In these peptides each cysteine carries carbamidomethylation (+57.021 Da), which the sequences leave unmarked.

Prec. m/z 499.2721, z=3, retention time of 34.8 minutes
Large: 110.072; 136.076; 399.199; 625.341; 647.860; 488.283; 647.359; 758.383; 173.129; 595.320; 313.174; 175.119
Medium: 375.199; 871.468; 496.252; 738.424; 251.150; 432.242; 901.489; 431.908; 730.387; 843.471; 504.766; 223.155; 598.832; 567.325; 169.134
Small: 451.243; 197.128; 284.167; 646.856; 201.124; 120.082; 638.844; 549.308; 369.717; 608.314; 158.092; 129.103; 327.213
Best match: [Formyl]-RVDPVYIHLAER, likely
Measured neutral mass: 1494.794 Da
Peak labels: y1 (175.119) | y3 (375.199) | y4 (488.283) | y5 (625.341) | y5++ (313.174) | y6 (738.424) | y6++ (369.717) | y7 (901.489) | y9++ (549.308) | b3 (399.199) | b4 (496.252) | b5 (595.320) | b6 (758.383) | b7 (871.468) | b8++ (504.766) | y1-NH3 (158.092) | y5-NH3 (608.314) | a5 (567.325) | a6 (730.387) | a7 (843.471) | int(PV-CO) (169.134) | int(PV) (197.128) | int(IH-CO) (223.155) | int(IH) (251.150) | imm. H (110.072) | imm. Y (136.076)

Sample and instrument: The specimen is from Homo sapiens. The sample: strain: HepG2; material: cells; genotype: overexpression of Flag/SBP-tagged PHF2; extract: streptavidin affinity pull-down; treatment: bait: Flag/SBP-PHF2. Enzyme: trypsin. Which instrument and fragmentation? Q Exactive and HCD.